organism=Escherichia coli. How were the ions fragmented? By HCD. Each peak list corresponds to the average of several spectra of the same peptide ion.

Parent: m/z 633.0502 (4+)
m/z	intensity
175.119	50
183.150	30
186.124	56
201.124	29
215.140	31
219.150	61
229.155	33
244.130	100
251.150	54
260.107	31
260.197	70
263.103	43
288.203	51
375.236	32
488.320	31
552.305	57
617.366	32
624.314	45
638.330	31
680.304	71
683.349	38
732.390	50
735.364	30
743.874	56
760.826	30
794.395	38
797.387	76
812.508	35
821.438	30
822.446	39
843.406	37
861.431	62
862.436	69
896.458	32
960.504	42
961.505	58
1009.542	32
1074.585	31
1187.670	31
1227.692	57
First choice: MKFDSAFDTPNHEIVNMYELK (secure, 99%)
Modified residues: none
Elemental formula: C113H169N27O35S2
Monoisotopic mass: 2528.1716 Da
Explained intensity: 33%
Backbone bonds with an ion: 10 of 20
Residues the ladder does not order: M1-A6, F7-D8, P10-N11, H12-E13, Y18-E19, L20-K21
Labelled peaks: [(260.197, "y2"), (552.305, "y4"), (638.330, "y10^2"), (680.304, "b6"), (683.349, "y5"), (735.364, "y12-NH3^2"), (743.874, "y12^2"), (760.826, "b13^2"), (794.395, "y13^2"), (797.387, "y6"), (843.406, "y14-NH3^2"), (896.458, "y7"), (1009.542, "y8")]